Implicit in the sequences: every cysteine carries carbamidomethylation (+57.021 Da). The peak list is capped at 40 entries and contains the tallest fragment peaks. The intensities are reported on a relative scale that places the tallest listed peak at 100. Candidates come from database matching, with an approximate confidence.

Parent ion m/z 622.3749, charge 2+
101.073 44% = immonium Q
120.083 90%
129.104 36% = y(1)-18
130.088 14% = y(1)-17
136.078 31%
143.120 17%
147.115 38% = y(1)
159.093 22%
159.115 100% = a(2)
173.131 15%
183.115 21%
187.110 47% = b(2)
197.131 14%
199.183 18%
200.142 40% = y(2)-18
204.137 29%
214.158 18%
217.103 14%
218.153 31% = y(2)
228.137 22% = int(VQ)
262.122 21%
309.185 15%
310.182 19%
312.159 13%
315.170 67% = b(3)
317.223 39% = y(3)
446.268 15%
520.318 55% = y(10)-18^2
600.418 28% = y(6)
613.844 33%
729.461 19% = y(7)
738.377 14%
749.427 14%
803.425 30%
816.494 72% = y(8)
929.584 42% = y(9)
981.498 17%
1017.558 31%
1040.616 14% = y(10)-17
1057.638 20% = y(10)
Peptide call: SVQLSEGLIVAK - 99%
Modifications: none; Molecular formula: C55H98N14O18; Bonds covered: 8 of 11; Species: Carnobacterium maltaromaticum; Precursor neutral mass: 1242.735 Da; Residues the ladder does not order: S1-V2, G7-I9

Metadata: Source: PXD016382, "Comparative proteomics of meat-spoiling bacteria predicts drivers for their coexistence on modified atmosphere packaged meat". Sample conditions: material: bacterial cells; medium: meat simulation medium; time: exponential growth phase. The proteins underwent trypsin digestion. Peptides were fragmented with HCD and the spectra were recorded on Q Exactive HF-X.